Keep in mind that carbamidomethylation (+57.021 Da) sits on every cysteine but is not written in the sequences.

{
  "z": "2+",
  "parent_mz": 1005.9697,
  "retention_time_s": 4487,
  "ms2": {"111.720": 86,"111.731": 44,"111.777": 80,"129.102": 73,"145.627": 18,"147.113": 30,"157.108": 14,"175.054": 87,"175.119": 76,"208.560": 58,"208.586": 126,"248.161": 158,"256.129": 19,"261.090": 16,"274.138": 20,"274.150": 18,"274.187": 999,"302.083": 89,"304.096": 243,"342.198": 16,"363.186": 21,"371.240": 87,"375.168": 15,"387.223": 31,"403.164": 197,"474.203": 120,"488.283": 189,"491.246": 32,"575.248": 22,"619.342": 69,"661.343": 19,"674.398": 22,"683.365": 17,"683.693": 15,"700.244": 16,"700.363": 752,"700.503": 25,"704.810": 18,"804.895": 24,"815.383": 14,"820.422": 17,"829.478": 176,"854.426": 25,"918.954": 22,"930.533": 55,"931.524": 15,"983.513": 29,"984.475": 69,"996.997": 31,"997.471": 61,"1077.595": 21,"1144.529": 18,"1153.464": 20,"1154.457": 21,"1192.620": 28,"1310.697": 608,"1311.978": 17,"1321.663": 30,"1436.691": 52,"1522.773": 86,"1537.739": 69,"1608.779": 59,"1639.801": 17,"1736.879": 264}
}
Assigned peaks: 304.10 [b2] | 403.16 [b3] | 829.48 [y7] | 248.16 [y2] | 474.20 [b4] | 175.05 [b1] | 129.10 [y1-H2O] | 1537.74 [y13] | 619.34 [y5] | 1608.78 [y14] | 930.53 [y8] | 1436.69 [y12] | 491.25 [y4] | 1321.66 [y11] | 147.11 [y1] | 1192.62 [y10] | 854.43 [y15²⁺] | 804.90 [y14²⁺] | 918.95 [y16²⁺] | 575.25 [b5] | 363.19 [y3] | 1077.60 [y9] | 375.17 [a3]
Potential peptides:
* [+43.0058]-MEVATDEDFTPIKQDTK (probable)
Modifications: carbamylation on the N-terminus
Precursor mass error: -0.2 ppm
Cleavages seen: 15 of 16
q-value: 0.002
Neutral mass: 2009.925 Da

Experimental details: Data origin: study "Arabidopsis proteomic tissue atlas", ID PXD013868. organism=Arabidopsis thaliana. Experimental condition: strain: Columbia-0; genotype: wild type. Cleavage enzyme: trypsin. Peptides were fragmented with HCD and the spectra were recorded on Q Exactive HF.